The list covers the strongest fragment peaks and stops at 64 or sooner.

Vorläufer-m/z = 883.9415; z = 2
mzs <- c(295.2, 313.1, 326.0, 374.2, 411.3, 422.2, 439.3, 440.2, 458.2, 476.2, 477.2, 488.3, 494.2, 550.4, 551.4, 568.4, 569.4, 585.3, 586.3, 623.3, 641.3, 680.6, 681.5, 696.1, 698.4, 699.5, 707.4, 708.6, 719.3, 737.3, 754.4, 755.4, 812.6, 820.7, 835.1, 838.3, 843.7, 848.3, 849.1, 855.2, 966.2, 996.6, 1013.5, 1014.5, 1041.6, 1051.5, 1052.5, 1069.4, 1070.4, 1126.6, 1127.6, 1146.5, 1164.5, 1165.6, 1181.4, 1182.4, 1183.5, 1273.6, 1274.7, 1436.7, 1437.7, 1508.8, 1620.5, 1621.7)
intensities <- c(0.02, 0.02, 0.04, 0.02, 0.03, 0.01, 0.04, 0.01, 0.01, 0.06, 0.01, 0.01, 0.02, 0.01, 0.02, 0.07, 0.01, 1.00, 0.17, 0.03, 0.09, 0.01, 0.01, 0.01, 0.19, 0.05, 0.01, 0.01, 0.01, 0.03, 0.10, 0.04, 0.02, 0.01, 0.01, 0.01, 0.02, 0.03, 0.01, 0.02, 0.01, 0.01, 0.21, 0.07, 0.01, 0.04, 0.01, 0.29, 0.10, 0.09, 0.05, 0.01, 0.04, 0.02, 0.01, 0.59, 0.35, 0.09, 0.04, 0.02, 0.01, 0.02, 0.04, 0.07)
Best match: [Acetyl]-NSSYFIEWIPNNIK
Estimated probability: 85%
Lower-ranked matches: something else (prob. 15%)
Chemical formula: C83H119N19O24; Calculated monoisotopic mass: 1765.8675 Da; Precursor error: +0.5 ppm; Share of listed intensity explained: 85%; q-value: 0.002; Order not shown by the fragments: N1-Y4, E7-W8, N12-K14
Peak annotations: 374.2 is y3, 476.2 is b4-18, 488.3 is y4, 494.2 is b4, 568.4 is y5-17, 569.4 is y5-17 13C, 585.3 is y5, 586.3 is y5 13C, 623.3 is b5-18, 641.3 is b5, 698.4 is y6, 699.5 is y6 13C, 737.3 is b6-17, 754.4 is b6, 755.4 is b6 13C, 1013.5 is y8, 1014.5 is y8 13C, 1051.5 is b8-18, 1052.5 is b8-18 13C, 1069.4 is b8, 1070.4 is b8 13C, 1126.6 is y9, 1127.6 is y9 13C, 1164.5 is b9-18, 1182.4 is b9, 1183.5 is b9 13C, 1273.6 is y10, 1274.7 is y10 13C

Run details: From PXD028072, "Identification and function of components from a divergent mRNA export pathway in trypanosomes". Derived from Trypanosoma cruzi Dm28c. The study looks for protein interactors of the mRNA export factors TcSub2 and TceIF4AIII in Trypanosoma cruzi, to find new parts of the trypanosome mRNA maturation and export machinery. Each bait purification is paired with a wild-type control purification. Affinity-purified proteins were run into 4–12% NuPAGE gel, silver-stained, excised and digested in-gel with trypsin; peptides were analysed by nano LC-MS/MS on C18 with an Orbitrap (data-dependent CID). Proteolysis was carried out with trypsin. The instrument in this experiment was LTQ Orbitrap XL ETD. Fragment masses are of low resolution, good to about 0.5 m/z.